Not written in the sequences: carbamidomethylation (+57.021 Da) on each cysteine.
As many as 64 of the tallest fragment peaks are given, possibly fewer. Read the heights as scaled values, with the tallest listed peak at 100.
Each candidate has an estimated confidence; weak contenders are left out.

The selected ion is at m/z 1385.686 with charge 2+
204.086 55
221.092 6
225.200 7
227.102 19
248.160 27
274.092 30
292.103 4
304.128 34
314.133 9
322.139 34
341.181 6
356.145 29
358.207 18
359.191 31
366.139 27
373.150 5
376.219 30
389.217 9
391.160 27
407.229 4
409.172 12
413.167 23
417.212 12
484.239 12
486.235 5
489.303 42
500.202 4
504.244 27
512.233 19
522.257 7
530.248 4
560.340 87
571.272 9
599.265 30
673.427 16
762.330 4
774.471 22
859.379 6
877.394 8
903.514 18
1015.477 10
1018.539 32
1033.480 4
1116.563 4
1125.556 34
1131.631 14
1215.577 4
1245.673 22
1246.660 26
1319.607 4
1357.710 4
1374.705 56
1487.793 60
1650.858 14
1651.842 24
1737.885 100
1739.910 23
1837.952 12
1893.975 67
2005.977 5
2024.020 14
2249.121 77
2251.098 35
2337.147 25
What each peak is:
b2: 221.092
PE internal: 227.102
y2: 248.160
b3-H2O: 304.128
SPE internal: 314.133
b3: 322.139
PEE internal: 356.145
y3-H2O: 358.207
y3-NH3: 359.191
y3: 376.219
PEEG internal: 413.167
b4-H2O: 417.212
y4: 489.303
b5-H2O: 504.244
PEEGV internal: 512.233
b5: 522.257
y5: 560.340
PEEGVS internal: 599.265
y6: 673.427
y7: 774.471
b8-H2O: 859.379
b8: 877.394
y8: 903.514
b10-H2O: 1015.477
y9: 1018.539
b10: 1033.480
y10: 1131.631
y11: 1245.673
y12: 1374.705
y13: 1487.793
y14: 1650.858
y15: 1737.885
y17: 1893.975
y18-NH3: 2005.977
y20: 2249.121
Peptide matches: {"YGTISPEEGVSYLENLDETIALQTK": "firm"}
Modified residues: none | Formula: C122H192N28O45 | Matched intensity: 70% | Bonds covered: 18 of 24 | Taxon: Mus musculus | Precursor neutral mass: 2769.357 Da | Order not fixed by the main ion series: Y1-G2, I4-S5, P6-E8, G9-V10, T24-K25

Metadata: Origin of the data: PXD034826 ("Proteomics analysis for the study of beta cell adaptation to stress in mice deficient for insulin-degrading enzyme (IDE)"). Species of origin: Mus musculus. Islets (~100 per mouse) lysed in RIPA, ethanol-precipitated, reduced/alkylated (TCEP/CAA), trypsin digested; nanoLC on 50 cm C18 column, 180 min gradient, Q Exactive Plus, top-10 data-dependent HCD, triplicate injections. Conditions of this sample: strain: NOD; material: pancreatic islets. Enzyme: trypsin. The peak lists were processed by MaxQuant, which moves fragments of known charge to their 1+ m/z.